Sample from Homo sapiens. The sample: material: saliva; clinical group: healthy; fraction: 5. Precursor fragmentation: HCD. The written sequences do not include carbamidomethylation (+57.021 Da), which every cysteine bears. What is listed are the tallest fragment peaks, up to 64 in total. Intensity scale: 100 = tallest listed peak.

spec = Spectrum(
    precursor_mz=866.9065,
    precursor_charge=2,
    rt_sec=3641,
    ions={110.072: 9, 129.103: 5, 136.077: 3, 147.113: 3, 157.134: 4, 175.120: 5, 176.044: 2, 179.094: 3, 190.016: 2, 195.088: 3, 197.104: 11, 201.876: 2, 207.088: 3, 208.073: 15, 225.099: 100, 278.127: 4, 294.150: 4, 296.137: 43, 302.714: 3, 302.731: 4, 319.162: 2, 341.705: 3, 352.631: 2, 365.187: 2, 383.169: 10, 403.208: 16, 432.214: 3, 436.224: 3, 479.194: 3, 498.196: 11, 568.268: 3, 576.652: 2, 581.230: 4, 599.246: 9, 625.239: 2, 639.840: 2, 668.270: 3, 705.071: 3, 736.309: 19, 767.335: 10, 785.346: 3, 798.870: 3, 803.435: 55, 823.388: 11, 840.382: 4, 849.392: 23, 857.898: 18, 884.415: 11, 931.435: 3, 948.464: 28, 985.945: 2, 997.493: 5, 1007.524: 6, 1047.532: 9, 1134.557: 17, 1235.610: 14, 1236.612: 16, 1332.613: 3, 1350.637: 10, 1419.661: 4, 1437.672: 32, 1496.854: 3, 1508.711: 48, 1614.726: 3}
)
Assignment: SHASDTSVVLSMDNNR 99%
Modifications: none
Elemental formula: C68H113N23O28S
Calculated mass: 1731.7846 Da
Mass error: +8.0 ppm
Share of listed intensity explained: 76%
Bonds covered: 12 of 15
Protein match: Keratin, type II cytoskeletal 2 oral (KRT76, Q01546)
Protein positions: 331-346
Precursor neutral mass: 1731.798 Da
Residues whose order the peaks leave open: S11-D13
Annotation: 175.120 [y1] | 403.208 [y3] | 736.309 [y6] | 849.392 [y7] | 948.464 [y8] | 1047.532 [y9] | 1134.557 [y10] | 1235.610 [y11] | 1350.637 [y12] | 1437.672 [y13] | 1508.711 [y14] | 823.388 [y15^2] | 225.099 [b2] | 296.137 [b3] | 383.169 [b4] | 498.196 [b5] | 599.246 [b6] | 785.346 [b8] | 884.415 [b9] | 997.493 [b10] | 931.435 [y8-17] | 1419.661 [y13-18] | 207.088 [b2-18] | 278.127 [b3-18] | 581.230 [b6-18] | 668.270 [b7-18] | 767.335 [b8-18] | 197.104 [a2] | 857.898 [prec-18^2] | 110.072 [imm(H)] | 1236.612 [y11+i]